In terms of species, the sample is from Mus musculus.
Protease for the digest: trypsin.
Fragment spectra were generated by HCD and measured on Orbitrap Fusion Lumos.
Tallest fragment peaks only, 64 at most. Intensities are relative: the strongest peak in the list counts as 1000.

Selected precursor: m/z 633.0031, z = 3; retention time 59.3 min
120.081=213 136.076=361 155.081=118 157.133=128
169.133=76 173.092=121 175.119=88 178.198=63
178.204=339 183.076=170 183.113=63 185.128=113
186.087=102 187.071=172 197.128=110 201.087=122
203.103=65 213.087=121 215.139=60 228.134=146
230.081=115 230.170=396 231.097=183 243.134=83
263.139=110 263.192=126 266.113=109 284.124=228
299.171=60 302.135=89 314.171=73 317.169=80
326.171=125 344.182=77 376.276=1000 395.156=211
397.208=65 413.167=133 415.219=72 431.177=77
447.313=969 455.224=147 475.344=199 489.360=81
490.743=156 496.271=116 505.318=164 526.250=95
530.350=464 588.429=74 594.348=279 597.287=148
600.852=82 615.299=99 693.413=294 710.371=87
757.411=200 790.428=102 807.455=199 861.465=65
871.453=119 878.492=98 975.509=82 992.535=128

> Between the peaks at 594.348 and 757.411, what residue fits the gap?
The residue mass of tyrosine (Y) is 163.063, which matches the gap of 163.063.

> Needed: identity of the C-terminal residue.
Lysine (K).

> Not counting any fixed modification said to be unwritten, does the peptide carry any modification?
Yes, the following: oxidation on M13 and a TMT 6/10/11-plex tag on K15.

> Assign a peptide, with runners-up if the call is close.
EATEIAILNANYM(ox)AK(tmt) [near certain]

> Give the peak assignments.
376.276  y1
447.313  y2
594.348  y3
757.411  y4
871.453  y5
201.087  b2
302.135  b3
431.177  b4
615.299  b6
530.350  y3-64
693.413  y4-64
807.455  y5-64
878.492  y6-64
992.535  y7-64
183.076  b2-18
284.124  b3-18
413.167  b4-18
526.250  b5-18
597.287  b6-18
710.371  b7-18
173.092  a2
157.133  IA-28 internal
185.128  IA internal
186.087  NA internal
203.103  TE-28 internal
213.087  TE-18 internal
215.139  EI-28 internal
228.134  LN internal
231.097  TE internal
243.134  EI internal
299.171  LNA internal
314.171  EIA internal
326.171  TEI-18 internal
344.182  TEI internal
415.219  ATEI internal
136.076  immonium Y
230.170  intact tag

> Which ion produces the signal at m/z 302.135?
Ion: b3. m/z: 302.135. Corresponds to the first 3 residues (EAT), charge 1+.

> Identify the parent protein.
Glycine dehydrogenase (decarboxylating), mitochondrial (Gldc, Q91W43), residues 833 to 847.